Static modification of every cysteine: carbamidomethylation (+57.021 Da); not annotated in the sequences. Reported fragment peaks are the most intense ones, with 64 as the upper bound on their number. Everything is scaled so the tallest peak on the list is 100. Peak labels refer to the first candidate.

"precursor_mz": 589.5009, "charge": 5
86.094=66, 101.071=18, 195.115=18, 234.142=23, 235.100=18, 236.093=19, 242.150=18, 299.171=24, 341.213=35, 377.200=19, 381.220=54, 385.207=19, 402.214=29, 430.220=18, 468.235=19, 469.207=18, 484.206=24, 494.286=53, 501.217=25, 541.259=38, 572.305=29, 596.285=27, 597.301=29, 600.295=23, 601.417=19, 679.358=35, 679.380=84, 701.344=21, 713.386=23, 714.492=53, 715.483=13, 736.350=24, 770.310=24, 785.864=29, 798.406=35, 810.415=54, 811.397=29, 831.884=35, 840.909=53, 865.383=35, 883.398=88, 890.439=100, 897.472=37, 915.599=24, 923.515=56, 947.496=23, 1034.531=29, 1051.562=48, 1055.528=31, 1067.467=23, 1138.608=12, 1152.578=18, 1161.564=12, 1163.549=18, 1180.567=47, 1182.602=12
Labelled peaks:
y2 +SK 234.142
y3 +F 381.220
y6 +NAI 679.380
y7 +M 810.415
y8 +L 923.515
y9 +Q 1051.562
b5 596.285
b8 +GTE 883.398
b10 +PS 1067.467
b11 +I 1180.567
b15^2+ 840.909
b16^2+ +V 890.439
y9-NH3 1034.531
b7-H2O 736.350
b8-H2O 865.383
b15-H2O^2+ 831.884
a11 1152.578
IQ internal 242.150
NAI internal 299.171
immonium L/I 86.094
immonium Q 101.071
Plausible peptides: {"LMDHVGTEPSIKEDQVIQLMNAIFSK": "high"}
Chemical formula: C129H211N33O41S2 | Calculated mass: 2942.4882 Da | Share of listed intensity explained: 51% | Cleavages seen: 12 of 25 | Protein's organism: Homo sapiens | Measured neutral mass: 2942.468 Da | Order taken from the database: L1-V5, G6-E8, P9-S10, K12-Q15, N21-I23, S25-K26

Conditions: Biological source: Homo sapiens. Sample details: material: induced pluripotent stem cells; strain: 32R1-P32. Protease: trypsin. Measured on TripleTOF 5600.